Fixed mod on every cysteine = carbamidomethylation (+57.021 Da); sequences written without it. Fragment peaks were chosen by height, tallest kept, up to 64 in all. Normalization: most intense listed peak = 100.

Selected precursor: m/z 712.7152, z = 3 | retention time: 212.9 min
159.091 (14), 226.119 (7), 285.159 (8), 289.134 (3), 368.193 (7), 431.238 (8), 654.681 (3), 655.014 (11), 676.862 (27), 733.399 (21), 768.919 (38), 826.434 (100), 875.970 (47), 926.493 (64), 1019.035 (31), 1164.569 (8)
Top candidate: VGQTVDAIYTEVLRVETSR (0.90)
Modifications: none; Elemental formula: C92H154N26O32; Calculated mass: 2135.1222 Da; Precursor mass error: +0.7 ppm; Matched intensity: 86%; Cleavages seen: 7 of 18; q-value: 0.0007; Organism: Pseudomonas putida; Observed mass: 2135.124 Da; Order not shown by the fragments: G2-Q3, Y9-R19
Marked peaks: b3 at 285.159; b4-18 at 368.193; y11^2 at 676.862; y12^2 at 733.399; y13^2 at 768.919; y14^2 at 826.434; y15^2 at 875.970; y16^2 at 926.493; y18^2 at 1019.035

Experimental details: The biological material was derived from Pseudomonas putida KT2440. Sample details: strain: PaW85 (KT2440 isogenic); material: whole cells; genotype: rluA deletion; medium: M9 glucose + casamino acids; time: mid-log phase. The protease used was trypsin. Instrument used: LTQ Orbitrap XL.